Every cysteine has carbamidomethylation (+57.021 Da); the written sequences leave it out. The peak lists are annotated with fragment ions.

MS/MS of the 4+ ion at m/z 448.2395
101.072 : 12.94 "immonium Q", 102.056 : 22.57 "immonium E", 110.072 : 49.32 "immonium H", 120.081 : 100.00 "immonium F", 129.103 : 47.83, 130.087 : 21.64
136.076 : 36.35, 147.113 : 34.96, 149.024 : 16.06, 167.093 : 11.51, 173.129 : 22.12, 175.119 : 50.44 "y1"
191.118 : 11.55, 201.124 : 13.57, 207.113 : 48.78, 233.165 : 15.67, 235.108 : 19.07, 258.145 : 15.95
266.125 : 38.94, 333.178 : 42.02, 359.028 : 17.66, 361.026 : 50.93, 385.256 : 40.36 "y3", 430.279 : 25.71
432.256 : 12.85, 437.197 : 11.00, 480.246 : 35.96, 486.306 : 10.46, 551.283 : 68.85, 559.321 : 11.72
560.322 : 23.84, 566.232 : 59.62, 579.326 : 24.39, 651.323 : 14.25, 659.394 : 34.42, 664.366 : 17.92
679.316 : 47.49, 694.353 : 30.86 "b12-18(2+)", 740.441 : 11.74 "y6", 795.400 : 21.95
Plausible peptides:
- VAHEFIESHNLQPIR | 0.60
Observed mass: 1788.929 Da

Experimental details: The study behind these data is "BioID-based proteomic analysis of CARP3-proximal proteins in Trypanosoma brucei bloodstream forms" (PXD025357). The sample was taken from Trypanosoma brucei. enzyme=trypsin. The instrument in this experiment was Q Exactive. Fragments with a clear isotope pattern were recalculated as singly charged ions.